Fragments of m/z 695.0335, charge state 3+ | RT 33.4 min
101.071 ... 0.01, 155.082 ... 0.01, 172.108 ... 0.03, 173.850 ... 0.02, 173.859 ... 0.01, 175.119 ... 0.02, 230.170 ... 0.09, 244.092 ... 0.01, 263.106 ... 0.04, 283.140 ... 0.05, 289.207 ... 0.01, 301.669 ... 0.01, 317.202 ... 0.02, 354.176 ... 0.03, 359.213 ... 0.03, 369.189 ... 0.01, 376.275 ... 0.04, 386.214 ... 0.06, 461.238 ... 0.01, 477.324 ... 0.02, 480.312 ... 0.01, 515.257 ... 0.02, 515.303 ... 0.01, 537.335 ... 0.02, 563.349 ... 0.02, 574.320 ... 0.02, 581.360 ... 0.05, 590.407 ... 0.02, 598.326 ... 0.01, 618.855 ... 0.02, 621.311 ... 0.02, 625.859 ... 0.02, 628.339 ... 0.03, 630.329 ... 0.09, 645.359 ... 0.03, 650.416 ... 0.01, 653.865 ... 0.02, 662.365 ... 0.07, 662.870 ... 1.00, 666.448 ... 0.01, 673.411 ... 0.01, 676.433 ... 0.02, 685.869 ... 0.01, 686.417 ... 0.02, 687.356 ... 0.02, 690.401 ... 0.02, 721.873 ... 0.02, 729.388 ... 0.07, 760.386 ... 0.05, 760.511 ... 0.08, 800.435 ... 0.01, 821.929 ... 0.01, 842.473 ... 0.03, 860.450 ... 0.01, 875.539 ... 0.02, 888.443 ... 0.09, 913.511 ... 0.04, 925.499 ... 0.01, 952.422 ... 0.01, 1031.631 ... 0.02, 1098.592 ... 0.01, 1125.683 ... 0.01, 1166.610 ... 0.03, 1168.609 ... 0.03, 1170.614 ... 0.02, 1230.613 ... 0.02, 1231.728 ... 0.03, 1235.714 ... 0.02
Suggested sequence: [TMT6plex]-AC[Carbamidomethyl]LADQPGQAITIEPGGR, almost certain, 99%
Precursor error: +2.7 ppm | Bonds covered: 13 of 17 | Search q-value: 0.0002 | Observed mass: 2082.079 Da
Matched peaks: y1 = 175.119 | y4 = 386.214 | y5 = 515.257 | y6 = 628.339 | y7 = 729.388 | y8 = 842.473 | y9 = 913.511 | y11 = 1098.592 | y12(2+) = 598.326 | b2 = 461.238 | b3 = 574.320 | b4 = 645.359 | b5 = 760.386 | b6 = 888.443 | y4-NH3 = 369.189 | a6 = 860.450 | internal QPG = 283.140 | internal PGQA = 354.176 | immonium Q = 101.071 | tag ion = 230.170
Apparently also in the isolation window: [TMT6plex]-EGVDGIITK[TMT6plex] (2+, m/z 695.42): y1 = 376.275 | y2 = 477.324 | b3 = 515.303 | y3 = 590.407 | b4 = 630.329 | y5 = 760.511 | b6 = 800.435 | y6 = 875.539 | y8 = 1031.631

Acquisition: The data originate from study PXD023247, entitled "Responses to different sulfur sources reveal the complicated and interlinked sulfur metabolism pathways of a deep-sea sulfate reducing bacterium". Biological source: Oceanidesulfovibrio marinus. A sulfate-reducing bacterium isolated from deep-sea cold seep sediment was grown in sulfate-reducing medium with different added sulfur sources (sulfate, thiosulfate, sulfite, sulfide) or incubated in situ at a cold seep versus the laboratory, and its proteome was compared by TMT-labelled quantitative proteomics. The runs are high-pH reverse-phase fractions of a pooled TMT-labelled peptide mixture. Conditions of this sample: run type: fraction series; strain: CS1; material: cells. Peptides were produced with trypsin as the protease. Fragmentation by HCD; spectra measured on Q Exactive Plus.